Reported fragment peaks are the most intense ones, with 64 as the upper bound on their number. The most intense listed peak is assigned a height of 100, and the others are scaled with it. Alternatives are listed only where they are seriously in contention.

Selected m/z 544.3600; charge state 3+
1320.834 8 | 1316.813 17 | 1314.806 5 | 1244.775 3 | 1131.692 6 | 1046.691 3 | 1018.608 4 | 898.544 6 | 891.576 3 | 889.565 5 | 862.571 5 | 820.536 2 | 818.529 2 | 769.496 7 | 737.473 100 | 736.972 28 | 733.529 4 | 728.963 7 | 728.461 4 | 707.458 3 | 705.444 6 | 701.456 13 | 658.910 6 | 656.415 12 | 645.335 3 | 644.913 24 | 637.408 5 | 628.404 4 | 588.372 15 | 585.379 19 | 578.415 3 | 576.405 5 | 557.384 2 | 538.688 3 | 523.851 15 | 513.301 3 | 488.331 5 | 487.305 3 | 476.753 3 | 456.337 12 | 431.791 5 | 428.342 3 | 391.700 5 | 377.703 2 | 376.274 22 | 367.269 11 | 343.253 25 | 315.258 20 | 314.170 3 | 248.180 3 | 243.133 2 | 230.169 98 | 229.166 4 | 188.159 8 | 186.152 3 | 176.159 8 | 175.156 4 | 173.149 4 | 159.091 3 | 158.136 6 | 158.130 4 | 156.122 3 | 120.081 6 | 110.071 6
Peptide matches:
  (tmt)-LLEAIEK(tmt)K(tmt) (confident, 99%)
PTMs: a TMT 6/10/11-plex tag on the N-terminus, a TMT 6/10/11-plex tag on K7 and a TMT 6/10/11-plex tag on K8
Monoisotopic mass: 1630.0638 Da
Precursor mass error: -3.4 ppm
Intensity explained: 51%
Backbone bonds with an ion: 7 of 7
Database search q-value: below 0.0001
Protein's organism: Mus musculus
Fragment ions: y1 (376.274); y2 (733.529); y2^2 (367.269); y3 (862.571); y3^2 (431.791); y4^2 (488.331); y5 (1046.691); y5^2 (523.851); y6^2 (588.372); y7^2 (644.913); b1 (343.253); b2 (456.337); b3 (585.379); b4 (656.415); b5 (769.496); b6 (898.544); b7^2 (628.404); a1 (315.258); a2 (428.342); a3 (557.384); precursor-NH3^3 (538.688); internal-LEA (314.170); intact tag (230.169)

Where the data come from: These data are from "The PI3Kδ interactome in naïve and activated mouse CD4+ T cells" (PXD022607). The origin of the sample is Mus musculus. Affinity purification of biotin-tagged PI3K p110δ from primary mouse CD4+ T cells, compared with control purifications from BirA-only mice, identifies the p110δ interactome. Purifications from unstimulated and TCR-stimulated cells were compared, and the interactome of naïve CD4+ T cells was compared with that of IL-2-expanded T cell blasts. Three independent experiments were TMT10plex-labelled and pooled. Sample details: material: CD4+ T cell blasts; extract: streptavidin affinity purification; mixed: p110δ-AviTag vs control pull-down, unstimulated vs TCR-stimulated. Proteolytic enzyme: trypsin. These are HCD spectra acquired on Q Exactive Plus.